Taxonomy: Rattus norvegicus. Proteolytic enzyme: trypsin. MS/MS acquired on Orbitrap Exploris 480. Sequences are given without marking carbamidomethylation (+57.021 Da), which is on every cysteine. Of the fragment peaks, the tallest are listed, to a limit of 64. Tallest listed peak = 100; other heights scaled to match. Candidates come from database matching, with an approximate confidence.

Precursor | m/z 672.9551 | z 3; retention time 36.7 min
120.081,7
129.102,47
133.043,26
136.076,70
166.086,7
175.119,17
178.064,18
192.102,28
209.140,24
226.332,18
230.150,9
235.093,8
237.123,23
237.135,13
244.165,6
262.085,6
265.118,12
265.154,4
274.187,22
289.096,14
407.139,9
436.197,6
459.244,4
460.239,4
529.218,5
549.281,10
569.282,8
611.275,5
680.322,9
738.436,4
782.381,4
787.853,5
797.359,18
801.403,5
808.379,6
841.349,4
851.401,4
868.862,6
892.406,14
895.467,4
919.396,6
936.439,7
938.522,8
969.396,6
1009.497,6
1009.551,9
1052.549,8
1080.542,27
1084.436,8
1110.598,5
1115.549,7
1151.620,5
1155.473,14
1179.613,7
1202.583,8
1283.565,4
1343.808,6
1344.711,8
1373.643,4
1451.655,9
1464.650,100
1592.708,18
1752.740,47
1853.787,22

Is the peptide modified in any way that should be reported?
No, nothing to report.

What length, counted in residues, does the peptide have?
It contains 15 residues.

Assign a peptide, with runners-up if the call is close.
1. YTCQPCRDQQMLCTR (prob. 0.99)

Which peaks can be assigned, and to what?
133.043 [immonium C(cam)], 136.076 [immonium Y], 175.119 [y1], 237.123 [a2], 262.085 [TC internal], 265.118 [b2], 289.096 [CQ internal], 407.139 [b3-H2O], 436.197 [y3], 529.218 [PCRD internal], 549.281 [y4], 680.322 [y5], 787.853 [y12-H2O++], 808.379 [y6], 936.439 [y7], 1464.650 [y11], 1592.708 [y12], 1752.740 [y13], 1853.787 [y14]

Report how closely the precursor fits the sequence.
Error in ppm: 0.0 (calculated m/z 672.9551).

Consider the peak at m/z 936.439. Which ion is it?
Identity of m/z 936.439: y7 - the last 7 residues (QQMLCTR), charge 1+.

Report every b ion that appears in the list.
b2.

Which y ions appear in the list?
y1, y3, y4, y5, y6, y7, y11, y12, y13 and y14.